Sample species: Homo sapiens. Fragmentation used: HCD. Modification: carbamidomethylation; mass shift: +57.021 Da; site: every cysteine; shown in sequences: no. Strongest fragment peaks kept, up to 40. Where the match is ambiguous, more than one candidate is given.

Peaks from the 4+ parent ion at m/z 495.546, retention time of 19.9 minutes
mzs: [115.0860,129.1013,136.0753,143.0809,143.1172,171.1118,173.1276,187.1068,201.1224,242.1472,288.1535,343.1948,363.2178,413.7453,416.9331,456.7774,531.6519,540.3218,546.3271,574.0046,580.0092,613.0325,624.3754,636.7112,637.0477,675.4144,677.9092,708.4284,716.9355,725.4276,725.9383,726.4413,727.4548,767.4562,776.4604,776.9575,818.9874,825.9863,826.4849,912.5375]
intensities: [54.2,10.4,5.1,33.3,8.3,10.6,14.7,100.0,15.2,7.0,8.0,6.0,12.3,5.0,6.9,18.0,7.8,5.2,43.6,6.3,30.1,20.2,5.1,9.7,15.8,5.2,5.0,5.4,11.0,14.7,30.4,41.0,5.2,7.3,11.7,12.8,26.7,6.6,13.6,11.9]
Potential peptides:
- AAVTPGKKAAATPAKKTVTPA, 90%
Modifications: none
Bonds covered: 9 of 20
Protein match: Nucleolin (NCL, P19338)
Organism: Homo sapiens
Fragment assignments:
115.0860 a_2+
143.0809 b_2+
143.1172 int AV-CO
171.1118 int AV
173.1276 int VT-CO
187.1068 y_2+
201.1224 int VT
242.1472 b_3+
288.1535 y_3+
343.1948 b_4+
456.7774 y_9++
531.6519 b_17+++
546.3271 y_17+++
580.0092 y_18+++
613.0325 y_19+++
636.7112 y_20+++
637.0477 y_20+++ iso1
677.9092 y_14++
726.4413 y_7-H2O+
818.9874 y_17++